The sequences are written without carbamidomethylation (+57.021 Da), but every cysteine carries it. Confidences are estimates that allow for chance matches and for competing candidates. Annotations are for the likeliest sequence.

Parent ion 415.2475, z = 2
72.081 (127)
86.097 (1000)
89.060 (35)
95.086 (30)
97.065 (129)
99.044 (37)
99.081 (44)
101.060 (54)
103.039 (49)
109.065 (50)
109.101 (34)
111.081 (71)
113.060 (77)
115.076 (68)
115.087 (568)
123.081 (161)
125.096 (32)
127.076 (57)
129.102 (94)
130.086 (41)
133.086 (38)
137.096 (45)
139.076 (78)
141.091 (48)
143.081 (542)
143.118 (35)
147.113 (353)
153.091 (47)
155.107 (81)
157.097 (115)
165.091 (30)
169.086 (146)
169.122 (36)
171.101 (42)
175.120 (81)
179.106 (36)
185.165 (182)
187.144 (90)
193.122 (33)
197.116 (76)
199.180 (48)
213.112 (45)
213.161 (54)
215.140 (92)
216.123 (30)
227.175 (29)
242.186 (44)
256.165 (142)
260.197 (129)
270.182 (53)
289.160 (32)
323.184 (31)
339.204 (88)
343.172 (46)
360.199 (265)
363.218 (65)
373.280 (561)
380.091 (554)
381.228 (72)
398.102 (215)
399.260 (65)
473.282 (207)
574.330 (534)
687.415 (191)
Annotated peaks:
175.12  y1
289.16  y2
360.20  y3
473.28  y4
574.33  y5
687.42  y6
143.08  b1
256.17  b2
343.17  y3-NH3
339.20  b3-H2O
115.09  a1
187.14  int. IT-CO
215.14  int. IT
399.26  int. ITIA
72.08  imm. V
86.10  imm. L/I
Likeliest peptide: (+43.01)-VITIANR (85%); or other (15%)
Elemental formula: C35H64N12O11
Theoretical neutral mass: 828.4818 Da
Error: -1.6 ppm
Share of listed intensity explained: 48%
Bond coverage: 6 of 6
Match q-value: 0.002
Source protein: Dihydropyrimidinase-related protein 5 (Dpysl5, Q9EQF6)
Residues: 232-238

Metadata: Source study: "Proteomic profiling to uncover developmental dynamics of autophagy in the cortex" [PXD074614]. Sample from Mus musculus. Sample conditions: material: cortical synaptosomes; genotype: wild type; time: postnatal day 5. Proteins were proteolysed with trypsin. The instrument was Q Exactive.